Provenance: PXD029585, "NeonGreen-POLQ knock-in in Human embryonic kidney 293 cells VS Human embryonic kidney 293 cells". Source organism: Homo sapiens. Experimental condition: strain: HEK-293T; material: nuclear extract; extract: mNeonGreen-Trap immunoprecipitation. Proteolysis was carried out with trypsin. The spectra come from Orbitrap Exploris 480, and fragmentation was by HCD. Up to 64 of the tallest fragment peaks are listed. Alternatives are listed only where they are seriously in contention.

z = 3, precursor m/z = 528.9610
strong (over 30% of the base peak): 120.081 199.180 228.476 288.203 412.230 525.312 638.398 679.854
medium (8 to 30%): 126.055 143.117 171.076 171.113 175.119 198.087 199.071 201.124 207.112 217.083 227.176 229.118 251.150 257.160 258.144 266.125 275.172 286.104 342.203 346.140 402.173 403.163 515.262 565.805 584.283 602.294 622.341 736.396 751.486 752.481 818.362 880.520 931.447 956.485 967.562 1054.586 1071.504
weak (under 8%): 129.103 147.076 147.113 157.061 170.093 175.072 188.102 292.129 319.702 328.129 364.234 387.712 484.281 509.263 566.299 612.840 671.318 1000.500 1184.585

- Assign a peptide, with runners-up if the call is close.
  ILDLLNEGSARDLR
Conf.: confident, 99%
Could also be: none

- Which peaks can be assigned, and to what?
  175.119 [y1]; 199.180 [a2]; 227.176 [b2]; 288.203 [y2]; 342.203 [b3]; 387.712 [y7++]; 509.263 [y9++]; 565.805 [y10++]; 622.341 [y11++]; 679.854 [y12++]; 736.396 [y13++]
Another precursor seems to contribute: QSFGLSSELLLHQK (3+, m/z 529.62): 147.113 [y1]; 275.172 [y2]; 412.230 [y3]; 525.312 [y4]; 638.398 [y5]; 751.486 [y6]; 880.520 [y7]; 967.562 [y8]; 1054.586 [y9]